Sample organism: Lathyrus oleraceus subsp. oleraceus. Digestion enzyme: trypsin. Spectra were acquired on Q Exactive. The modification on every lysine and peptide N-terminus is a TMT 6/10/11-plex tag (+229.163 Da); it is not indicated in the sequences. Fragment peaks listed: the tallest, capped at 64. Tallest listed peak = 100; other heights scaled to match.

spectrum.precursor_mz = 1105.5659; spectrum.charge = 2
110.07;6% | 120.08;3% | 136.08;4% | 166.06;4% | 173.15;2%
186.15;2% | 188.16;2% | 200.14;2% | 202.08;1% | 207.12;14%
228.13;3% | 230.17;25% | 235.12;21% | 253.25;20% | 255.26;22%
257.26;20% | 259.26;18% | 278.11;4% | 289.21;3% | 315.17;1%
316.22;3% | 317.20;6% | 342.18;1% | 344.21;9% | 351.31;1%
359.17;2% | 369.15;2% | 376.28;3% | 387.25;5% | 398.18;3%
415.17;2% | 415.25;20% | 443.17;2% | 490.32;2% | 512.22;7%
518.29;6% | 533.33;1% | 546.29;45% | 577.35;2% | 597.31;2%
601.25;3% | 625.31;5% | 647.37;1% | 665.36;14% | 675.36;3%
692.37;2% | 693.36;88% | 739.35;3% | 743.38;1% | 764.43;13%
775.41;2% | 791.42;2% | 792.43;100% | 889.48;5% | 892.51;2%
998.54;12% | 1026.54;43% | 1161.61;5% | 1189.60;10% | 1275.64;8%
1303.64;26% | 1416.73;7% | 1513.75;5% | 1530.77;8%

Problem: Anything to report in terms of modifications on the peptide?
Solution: No, nothing to report.

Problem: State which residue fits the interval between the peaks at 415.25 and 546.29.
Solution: Measured gap 131.04 versus residue mass 131.04: a match to methionine (M).

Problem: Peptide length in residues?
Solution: 17 amino acid residues.

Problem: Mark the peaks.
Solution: {"344.21": "b1", "415.25": "b2", "546.29": "b3", "693.36": "b4", "792.43": "b5", "889.48": "b6", "1026.54": "b7", "1189.60": "b8", "1303.64": "b9", "1416.73": "b10", "1530.77": "b11", "775.41": "b5-NH3", "1513.75": "b11-NH3", "316.22": "a1", "387.25": "a2", "518.29": "a3", "665.36": "a4", "764.43": "a5", "998.54": "a7", "1161.61": "a8", "1275.64": "a9", "200.14": "NL-CO internal", "202.08": "NS internal", "207.12": "PH-CO internal", "228.13": "NL internal", "235.12": "PH internal", "278.11": "YN internal", "315.17": "NSI internal", "342.18": "NLN internal", "398.18": "PHY internal", "415.17": "HYN internal", "512.22": "PHYN internal", "625.31": "PHYNL internal", "739.35": "PHYNLN internal", "110.07": "immonium H", "120.08": "immonium F", "136.08": "immonium Y", "230.17": "whole tag"}

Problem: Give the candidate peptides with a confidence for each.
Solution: NAMFVPHYNLNANSIIY (0.99)

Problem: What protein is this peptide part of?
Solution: Legumin A2 (LEGA2, P15838, Pisum sativum), residues 392 to 408 (shared; other genes: 4).